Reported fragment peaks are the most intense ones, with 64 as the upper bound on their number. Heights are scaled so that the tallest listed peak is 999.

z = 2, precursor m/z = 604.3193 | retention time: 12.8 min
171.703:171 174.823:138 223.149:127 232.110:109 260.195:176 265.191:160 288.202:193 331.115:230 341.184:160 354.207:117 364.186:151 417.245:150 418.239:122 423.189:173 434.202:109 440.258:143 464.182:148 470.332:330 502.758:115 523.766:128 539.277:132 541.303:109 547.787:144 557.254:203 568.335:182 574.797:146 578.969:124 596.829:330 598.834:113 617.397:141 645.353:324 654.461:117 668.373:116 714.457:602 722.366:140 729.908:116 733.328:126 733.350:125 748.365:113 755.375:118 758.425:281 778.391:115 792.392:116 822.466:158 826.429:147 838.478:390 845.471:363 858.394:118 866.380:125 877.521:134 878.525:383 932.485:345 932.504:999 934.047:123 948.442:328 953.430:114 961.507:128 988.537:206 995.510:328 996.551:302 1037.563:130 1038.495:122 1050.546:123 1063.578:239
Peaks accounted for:
260.195 y2 +IK
470.332 y4 +PL
617.397 y5 +F
714.457 y6 +P
877.521 y7 +Y
1063.578 y9 +GE
948.442 b8
988.537 y8-18
First choice: [+57.0215]-SGEYPFPLIK [60%] or SGE[+57.0215]YPFPLIK [10%]
Same sequence; the site is what is uncertain.

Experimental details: Sample organism: Mus musculus. Sample conditions: material: sperm; genotype: wild type; extract: urea lysate, trypsin digest. Digestion of the proteins employed trypsin. The instrument in this experiment was timsTOF Pro.